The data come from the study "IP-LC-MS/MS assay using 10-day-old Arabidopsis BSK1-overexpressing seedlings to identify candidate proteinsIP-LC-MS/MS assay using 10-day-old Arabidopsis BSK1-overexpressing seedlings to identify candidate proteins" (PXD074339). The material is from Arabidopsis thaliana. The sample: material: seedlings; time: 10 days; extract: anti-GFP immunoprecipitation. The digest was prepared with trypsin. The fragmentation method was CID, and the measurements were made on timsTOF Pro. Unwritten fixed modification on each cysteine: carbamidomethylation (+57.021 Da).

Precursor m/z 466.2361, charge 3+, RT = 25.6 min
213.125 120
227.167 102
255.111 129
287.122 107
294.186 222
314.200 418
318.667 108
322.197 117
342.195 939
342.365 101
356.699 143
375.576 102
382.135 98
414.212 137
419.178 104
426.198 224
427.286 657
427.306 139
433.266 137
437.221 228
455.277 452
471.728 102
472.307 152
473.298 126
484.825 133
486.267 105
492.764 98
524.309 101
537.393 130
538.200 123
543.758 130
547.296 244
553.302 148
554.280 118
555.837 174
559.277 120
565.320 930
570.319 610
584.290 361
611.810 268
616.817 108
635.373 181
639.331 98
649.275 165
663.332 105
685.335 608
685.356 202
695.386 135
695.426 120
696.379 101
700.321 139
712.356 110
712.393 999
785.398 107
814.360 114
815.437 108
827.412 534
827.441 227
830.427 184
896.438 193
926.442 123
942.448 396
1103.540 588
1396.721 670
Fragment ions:
mz,ion
294.186,y2 +FK
565.320,y4 +DR
712.393,y5 +F
356.699,y5++
827.412,y6 +D
414.212,y6++
942.448,y7 +N(+0.98)
471.728,y7++
342.195,b3 +RAN
455.277,b4 +L
685.335,b6 +N(+0.98)D
1103.540,b9 +FDR
433.266,y3-NH3
611.810,y10-H2O++
543.758,b9-NH3++
314.200,a3
427.286,a4
1396.721,parent
Candidate peptides:
1. RANLN(+0.98)DFDRFK - 99%
Modifications: deamidation on N5 | Formula: C61H93N19O19 | Calculated monoisotopic mass: 1395.6895 Da | Mass error: -2.2 ppm | Cleavages seen: 6 of 10 | Measured neutral mass: 1395.686 Da | Residues whose order the peaks leave open: R1-N3, D8-R9, F10-K11